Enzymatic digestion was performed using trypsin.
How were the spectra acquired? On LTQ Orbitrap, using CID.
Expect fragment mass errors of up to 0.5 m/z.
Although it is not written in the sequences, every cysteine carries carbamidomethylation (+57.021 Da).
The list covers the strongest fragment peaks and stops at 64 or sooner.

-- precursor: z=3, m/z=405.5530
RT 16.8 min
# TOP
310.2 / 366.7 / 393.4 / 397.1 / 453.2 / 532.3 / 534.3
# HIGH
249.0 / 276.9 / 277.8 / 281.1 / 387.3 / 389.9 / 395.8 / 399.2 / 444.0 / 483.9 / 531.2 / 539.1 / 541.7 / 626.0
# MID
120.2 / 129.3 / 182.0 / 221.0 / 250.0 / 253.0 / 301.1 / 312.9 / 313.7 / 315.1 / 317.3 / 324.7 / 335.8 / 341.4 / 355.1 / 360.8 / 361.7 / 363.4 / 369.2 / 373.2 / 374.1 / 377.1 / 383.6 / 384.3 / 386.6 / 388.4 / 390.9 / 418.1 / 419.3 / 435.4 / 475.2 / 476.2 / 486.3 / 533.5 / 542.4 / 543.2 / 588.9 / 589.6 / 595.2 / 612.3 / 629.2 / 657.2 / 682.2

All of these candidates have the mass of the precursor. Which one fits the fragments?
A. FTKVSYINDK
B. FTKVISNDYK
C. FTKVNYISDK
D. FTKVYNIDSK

FTKVISNDYK, candidate B. Count of matched b and y ions: 7 for A, 13 for B, 7 for C and 6 for D.

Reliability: 99%
Identified fragments: 221.0 a_2; 249.0 b_2; 310.2 y_2; 313.7 y_5(2+); 377.1 b_3; 395.8 b_7(2+); 453.2 b_8(2+); 483.9 y_8(2+); 534.3 y_9(2+); 539.1 y_4; 626.0 y_5